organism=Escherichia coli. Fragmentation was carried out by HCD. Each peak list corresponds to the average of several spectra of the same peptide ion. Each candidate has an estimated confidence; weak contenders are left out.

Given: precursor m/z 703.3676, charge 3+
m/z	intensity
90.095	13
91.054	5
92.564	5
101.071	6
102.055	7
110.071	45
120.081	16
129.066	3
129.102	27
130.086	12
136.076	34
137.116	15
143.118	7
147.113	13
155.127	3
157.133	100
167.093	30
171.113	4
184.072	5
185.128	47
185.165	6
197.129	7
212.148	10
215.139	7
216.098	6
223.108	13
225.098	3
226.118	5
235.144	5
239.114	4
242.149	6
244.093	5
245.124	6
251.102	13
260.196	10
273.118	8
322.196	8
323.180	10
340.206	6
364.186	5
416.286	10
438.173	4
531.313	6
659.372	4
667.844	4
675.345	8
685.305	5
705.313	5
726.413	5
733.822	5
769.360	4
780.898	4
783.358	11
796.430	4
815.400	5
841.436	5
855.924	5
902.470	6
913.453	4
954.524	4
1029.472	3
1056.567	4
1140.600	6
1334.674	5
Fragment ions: 147.11 (y1 +K), 260.20 (y2 +L), 416.29 (y4 +GV), 531.31 (y5 +D), 659.37 (y6 +Q), 796.43 (y7 +H), 1140.60 (y11), 1334.67 (y12 +H[+57.0215]), 667.84 (y12++), 185.13 (b2 +AI), 129.10 (y1-H2O), 130.09 (y1-NH3), 157.13 (a2), 129.07 (internal GA), 143.12 (internal GI-CO), 171.11 (internal GI), 216.10 (internal SGA), 244.09 (internal QD), 273.12 (internal GSGA), 438.17 (internal HQDG), 101.07 (imm(Q)), 110.07 (imm(H)), 120.08 (imm(F))
Proposed sequence: AIVGSGAFAH[+57.0215]SSGIHQDGVLK
Est. probability: 0.90
PTMs: carbamidomethylation on H10
Bond coverage: 9 of 20
From protein: 2-isopropylmalate synthase (leuA, P09151)
Protein positions: 286-306
Order not fixed by the main ion series: A1-I2, V3-A9, S11-I14, G18-V19